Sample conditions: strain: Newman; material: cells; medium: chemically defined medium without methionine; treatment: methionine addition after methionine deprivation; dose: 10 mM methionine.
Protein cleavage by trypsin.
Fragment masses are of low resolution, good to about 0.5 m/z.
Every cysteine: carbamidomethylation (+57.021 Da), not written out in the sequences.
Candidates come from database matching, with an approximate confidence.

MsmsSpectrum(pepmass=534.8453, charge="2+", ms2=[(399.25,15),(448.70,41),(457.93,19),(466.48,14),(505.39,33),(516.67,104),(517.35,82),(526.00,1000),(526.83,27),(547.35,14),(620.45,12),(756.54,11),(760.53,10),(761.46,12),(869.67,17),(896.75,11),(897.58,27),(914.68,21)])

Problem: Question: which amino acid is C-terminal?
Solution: Lysine (K)

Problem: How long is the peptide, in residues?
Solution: A total of 9 residues.

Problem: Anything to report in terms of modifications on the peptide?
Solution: Yes. Modification list: a heavy SILAC label on K4, a heavy SILAC label on K8 and a heavy SILAC label on K9.

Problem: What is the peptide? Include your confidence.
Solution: QAIK(+8.01)DTIK(+8.01)K(+8.01)
Assignment confidence: 99%

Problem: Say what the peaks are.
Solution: 505.39 [y4], 914.68 [b8], 760.53 [b7-H2O], 897.58 [b8-NH3], 526.00 [precursor-H2O^2]

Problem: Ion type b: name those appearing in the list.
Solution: b8.

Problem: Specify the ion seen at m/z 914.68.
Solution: The ion b8 gives the peak at m/z 914.68; it corresponds to the first 8 residues (QAIKDTIK), charge 1+.